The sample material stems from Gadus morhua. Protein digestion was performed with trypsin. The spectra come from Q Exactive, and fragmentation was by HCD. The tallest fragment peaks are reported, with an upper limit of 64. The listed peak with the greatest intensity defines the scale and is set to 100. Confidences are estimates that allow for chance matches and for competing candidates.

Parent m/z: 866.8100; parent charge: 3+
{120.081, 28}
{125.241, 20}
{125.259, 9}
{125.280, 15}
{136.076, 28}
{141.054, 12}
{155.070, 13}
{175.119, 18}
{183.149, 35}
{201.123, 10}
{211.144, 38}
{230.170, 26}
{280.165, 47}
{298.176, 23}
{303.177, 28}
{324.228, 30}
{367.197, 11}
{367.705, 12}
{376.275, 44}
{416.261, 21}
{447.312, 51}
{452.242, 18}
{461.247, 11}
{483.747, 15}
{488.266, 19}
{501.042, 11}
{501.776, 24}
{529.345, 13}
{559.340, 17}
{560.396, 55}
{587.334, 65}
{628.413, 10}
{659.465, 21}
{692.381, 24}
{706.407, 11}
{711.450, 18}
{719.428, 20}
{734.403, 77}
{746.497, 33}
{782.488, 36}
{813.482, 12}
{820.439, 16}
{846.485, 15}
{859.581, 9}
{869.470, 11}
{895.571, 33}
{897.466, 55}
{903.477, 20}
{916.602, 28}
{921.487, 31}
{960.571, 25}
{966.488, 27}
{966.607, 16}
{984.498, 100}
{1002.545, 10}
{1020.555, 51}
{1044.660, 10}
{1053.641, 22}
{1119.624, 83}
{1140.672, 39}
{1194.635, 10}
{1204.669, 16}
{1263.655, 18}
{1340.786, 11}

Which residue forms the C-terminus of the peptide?
It is arginine (R).

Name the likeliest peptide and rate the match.
[+229.1629]-SGNVFYSPLSISSALAM[+15.9949]VLLGAR
Assignment confidence: 0.99

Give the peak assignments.
Imm-F (120.08); Imm-Y (136.08); y(1) (175.12); cleaved tag (230.17); int. SPL-H2O (280.17); int. SPL (298.18); y(3) (303.18); y(4) (416.26); b(3) (488.27); y(5) (529.35); a(4) (559.34); b(4) (587.33); y(6) (628.41); a(5) (706.41); y(7)-CH4SO (711.45); b(5) (734.40); y(8)-CH4SO (782.49); y(8) (846.49); a(6) (869.47); y(9)-CH4SO (895.57); b(6) (897.47); b(7)-H2O (966.49); y(10)-CH4SO (966.61); b(7) (984.50); y(11)-CH4SO (1053.64); y(12)-CH4SO (1140.67); b(9) (1194.64); y(12) (1204.67); b(10)-H2O (1263.66); y(14)-CH4SO (1340.79)
Probably mixed in: [+229.1629]-AYLDQTVVPILLQGLSVLAK[+229.1629], charge 3, m/z 867.20; its peaks: y(1) (376.28); y(2) (447.31); y(3) (560.40); y(4) (659.47); b(4) (692.38); y(5) (746.50); b(5) (820.44); y(6) (859.58); y(7) (916.60); b(6) (921.49); b(7) (1020.56); y(8) (1044.66); b(8) (1119.62)